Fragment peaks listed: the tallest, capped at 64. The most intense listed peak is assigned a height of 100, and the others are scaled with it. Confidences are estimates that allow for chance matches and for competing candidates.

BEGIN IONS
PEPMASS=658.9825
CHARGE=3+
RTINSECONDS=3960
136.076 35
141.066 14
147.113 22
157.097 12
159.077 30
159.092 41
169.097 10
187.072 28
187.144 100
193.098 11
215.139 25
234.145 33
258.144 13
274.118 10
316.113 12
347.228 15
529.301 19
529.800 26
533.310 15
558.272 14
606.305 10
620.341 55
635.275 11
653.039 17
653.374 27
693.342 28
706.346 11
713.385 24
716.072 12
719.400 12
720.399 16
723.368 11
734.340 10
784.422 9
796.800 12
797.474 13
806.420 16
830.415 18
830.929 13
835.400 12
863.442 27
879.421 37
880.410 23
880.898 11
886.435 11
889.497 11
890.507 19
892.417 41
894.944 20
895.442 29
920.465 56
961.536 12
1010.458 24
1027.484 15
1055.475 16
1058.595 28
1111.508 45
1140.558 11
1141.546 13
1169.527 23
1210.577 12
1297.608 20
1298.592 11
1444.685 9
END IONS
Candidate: GEEYRVTGYGGWSWISK
How sure: 99%
Also possible: -
Mods: none | Precursor mass error: -0.8 ppm | Matched intensity: 46% | Protein's organism: Homo sapiens
Fragment matches: Imm-Y = 136.076, y1 = 147.113, a2 = 159.077, Imm-W = 159.092, b2 = 187.072, y2 = 234.145, int(VTG) = 258.144, int(WS) = 274.118, b3 = 316.113, y3 = 347.228, y4 = 533.310, y5 = 620.341, b5 = 635.275, b6 = 734.340, y6 = 806.420, y14^2 = 830.415, b7 = 835.400, y7 = 863.442, y15-17^2 = 886.435, b8 = 892.417, y15^2 = 894.944, y15^2+i = 895.442, y8 = 920.465, a9 = 1027.484, b9 = 1055.475, y10 = 1140.558, b11 = 1169.527

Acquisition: The sample originates from Homo sapiens. Recorded for this sample: strain: U2OS; treatment: hydroxyurea; time: 24 h; extract: His10-SUMO-2 conjugate purification (denaturing). Protein cleavage by trypsin. Fragmentation by HCD.